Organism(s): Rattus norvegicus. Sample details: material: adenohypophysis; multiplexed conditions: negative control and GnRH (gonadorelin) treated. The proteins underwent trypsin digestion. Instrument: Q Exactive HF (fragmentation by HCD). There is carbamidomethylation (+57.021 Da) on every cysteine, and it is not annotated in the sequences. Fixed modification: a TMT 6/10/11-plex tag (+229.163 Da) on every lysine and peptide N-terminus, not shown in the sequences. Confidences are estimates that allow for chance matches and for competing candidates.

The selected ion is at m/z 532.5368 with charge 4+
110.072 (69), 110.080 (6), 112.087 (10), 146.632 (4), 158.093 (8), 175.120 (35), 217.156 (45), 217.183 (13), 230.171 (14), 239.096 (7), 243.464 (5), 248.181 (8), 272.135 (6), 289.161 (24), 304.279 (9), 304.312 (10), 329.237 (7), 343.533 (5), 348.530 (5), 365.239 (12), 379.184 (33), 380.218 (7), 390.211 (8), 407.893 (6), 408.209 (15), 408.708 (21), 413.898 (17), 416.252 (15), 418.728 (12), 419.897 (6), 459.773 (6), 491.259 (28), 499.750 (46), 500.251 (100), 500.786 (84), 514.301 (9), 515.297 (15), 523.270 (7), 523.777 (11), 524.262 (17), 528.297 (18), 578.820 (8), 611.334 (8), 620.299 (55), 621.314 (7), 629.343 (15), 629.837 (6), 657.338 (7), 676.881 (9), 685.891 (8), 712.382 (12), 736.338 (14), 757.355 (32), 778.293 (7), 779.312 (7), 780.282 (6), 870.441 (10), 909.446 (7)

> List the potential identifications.
1) KEDSHTTLHETTNR - 0.99

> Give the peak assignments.
y1 = 175.120 | y2 = 289.161 | y3 = 390.211 | y4 = 491.259 | y5 = 620.299 | y6 = 757.355 | y6 2+ = 379.184 | y7 = 870.441 | b3 2+ = 416.252 | b4 2+ = 459.773 | b5 2+ = 528.297 | b6 2+ = 578.820 | b7 2+ = 629.343 | b7 3+ = 419.897 | b8 2+ = 685.891 | y1-NH3 = 158.093 | y2-NH3 = 272.135 | b8-H2O 2+ = 676.881 | imm(H) = 110.072 | imm(R-NH3) = 112.087 | intact tag = 230.171

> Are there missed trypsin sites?
The number of missed sites is 1: after K1.